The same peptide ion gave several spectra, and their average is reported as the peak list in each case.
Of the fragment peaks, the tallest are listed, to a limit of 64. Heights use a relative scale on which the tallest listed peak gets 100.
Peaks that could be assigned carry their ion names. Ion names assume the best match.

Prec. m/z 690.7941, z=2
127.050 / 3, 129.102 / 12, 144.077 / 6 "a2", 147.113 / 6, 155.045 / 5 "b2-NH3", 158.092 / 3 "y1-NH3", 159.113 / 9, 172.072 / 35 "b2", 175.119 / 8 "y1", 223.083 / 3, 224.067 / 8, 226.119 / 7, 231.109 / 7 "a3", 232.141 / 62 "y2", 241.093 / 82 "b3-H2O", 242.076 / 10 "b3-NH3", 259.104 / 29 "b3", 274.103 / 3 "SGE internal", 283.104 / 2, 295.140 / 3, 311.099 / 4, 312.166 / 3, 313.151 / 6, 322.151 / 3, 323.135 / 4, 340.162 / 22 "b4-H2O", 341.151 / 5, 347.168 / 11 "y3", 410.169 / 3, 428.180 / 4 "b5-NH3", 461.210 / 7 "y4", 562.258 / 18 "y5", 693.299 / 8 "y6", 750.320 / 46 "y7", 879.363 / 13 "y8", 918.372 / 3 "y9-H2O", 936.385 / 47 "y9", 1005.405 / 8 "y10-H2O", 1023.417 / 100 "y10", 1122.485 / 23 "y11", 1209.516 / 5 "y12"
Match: NGSVSGEGMTNN(deam)GR, firm
Chemical formula: C51H85N19O24S
Explained intensity: 87%
Residues the ladder does not order: N1-G2

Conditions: Derived from Escherichia coli. Fragmentation by HCD.